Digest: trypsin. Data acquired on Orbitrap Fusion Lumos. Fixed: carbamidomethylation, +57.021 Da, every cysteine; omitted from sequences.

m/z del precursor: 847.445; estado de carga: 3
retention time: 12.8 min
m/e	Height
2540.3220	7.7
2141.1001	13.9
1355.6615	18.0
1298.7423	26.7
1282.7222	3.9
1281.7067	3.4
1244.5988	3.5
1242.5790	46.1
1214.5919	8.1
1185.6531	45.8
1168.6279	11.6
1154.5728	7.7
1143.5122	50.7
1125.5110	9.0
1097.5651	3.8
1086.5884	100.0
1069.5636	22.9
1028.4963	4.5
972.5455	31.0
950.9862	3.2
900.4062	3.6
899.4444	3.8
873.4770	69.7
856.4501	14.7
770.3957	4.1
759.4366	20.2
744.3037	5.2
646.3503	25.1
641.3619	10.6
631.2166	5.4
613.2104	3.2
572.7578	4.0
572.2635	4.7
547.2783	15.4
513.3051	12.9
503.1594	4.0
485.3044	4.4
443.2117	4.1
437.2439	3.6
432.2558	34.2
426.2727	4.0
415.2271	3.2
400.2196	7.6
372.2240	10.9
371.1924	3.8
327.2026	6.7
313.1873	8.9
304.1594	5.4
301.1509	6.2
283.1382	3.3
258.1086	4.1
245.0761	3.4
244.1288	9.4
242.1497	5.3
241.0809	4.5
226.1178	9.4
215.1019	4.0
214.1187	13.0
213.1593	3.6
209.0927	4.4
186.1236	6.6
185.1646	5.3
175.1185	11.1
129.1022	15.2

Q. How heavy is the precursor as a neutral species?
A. The value is 2539.313 Da, the product of (m/z − 1.00728) and 3.

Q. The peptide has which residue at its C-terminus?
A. Arginine, symbol R.

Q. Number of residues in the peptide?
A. Its length is 22 residues.

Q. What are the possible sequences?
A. DKGVLQEEEDVLVNVNLVDKER
Estimated confidence: fairly confident, 95%

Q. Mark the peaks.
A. 1086.5884 is y9 | 873.4770 is y7 | 1143.5122 is b10 | 1242.5790 is b11 | 1185.6531 is y10 | 432.2558 is y3 | 972.5455 is y8 | 1298.7423 is y11 | 646.3503 is y5 | 1069.5636 is y9-NH3 | 759.4366 is y6 | 1355.6615 is b12 | 547.2783 is y4 | 856.4501 is y7-NH3 | 2141.1001 is y18 | 214.1187 is internal VN | 513.3051 is b5 | 1168.6279 is y10-NH3 | 175.1185 is y1 | 372.2240 is a4 | 641.3619 is b6 | 226.1178 is b2-H2O | 244.1288 is b2 | 1125.5110 is b10-H2O | 313.1873 is internal VNV | 1214.5919 is a11 | 2540.3220 is parent | 400.2196 is b4 | 327.2026 is internal LVN | 186.1236 is internal KG | 301.1509 is b3 | 304.1594 is y2 | 242.1497 is internal LQ | 185.1646 is internal VL-CO | 572.2635 is b10++ | 1028.4963 is b9 | 485.3044 is a5 | 770.3957 is b7 | 258.1086 is internal QE | 503.1594 is internal EEED | 215.1019 is internal DV | 426.2727 is internal VLVN | 371.1924 is internal LQE | 899.4444 is b8 | 437.2439 is y7++ | 213.1593 is internal VL | 245.0761 is internal ED | 1281.7067 is y11-NH3 | 283.1382 is b3-H2O | 415.2271 is y3-NH3

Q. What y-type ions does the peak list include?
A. y1, y2, y3, y4, y5, y6, y7, y8, y9, y10, y11 and y18.